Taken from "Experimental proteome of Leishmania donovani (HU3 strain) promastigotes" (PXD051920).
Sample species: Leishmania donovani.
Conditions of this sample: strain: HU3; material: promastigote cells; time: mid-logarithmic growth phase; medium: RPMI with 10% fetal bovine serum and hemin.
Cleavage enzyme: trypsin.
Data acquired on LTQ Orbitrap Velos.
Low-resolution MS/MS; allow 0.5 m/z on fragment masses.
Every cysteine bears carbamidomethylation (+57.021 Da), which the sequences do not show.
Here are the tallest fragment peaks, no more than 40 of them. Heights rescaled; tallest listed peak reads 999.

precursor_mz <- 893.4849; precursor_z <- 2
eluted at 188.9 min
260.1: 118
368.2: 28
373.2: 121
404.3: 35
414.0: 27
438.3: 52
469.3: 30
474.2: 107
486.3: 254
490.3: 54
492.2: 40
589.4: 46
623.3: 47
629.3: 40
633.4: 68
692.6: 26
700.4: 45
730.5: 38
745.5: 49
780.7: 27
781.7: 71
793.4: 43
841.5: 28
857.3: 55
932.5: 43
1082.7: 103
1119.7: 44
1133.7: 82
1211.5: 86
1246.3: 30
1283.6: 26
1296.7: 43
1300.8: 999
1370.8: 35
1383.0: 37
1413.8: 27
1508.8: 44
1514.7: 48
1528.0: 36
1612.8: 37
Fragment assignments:
490.3,y4
589.4,y5 +V
932.5,y8 +VED
1300.8,y12
1413.8,y13 +L
260.1,b2 +MQ
373.2,b3 +L
486.3,b4 +L
1082.7,b10
1296.7,b12 +DV
1283.6,y12-NH3
1508.8,y14-H2O
469.3,b4-NH3
Leading candidate: MQLLPASLVEDVAMLR, strong
PTMs: none | Formula: C78H136N20O23S2 | Monoisotopic mass: 1784.9529 Da | Precursor error: +1.3 ppm | Protein match: CDP-alcohol phosphatidyltransferase family protein (CGC20_39345, A0A3Q8IJQ4) | Location: 78-93 | Protein's organism: Leishmania donovani | Neutral mass: 1784.955 Da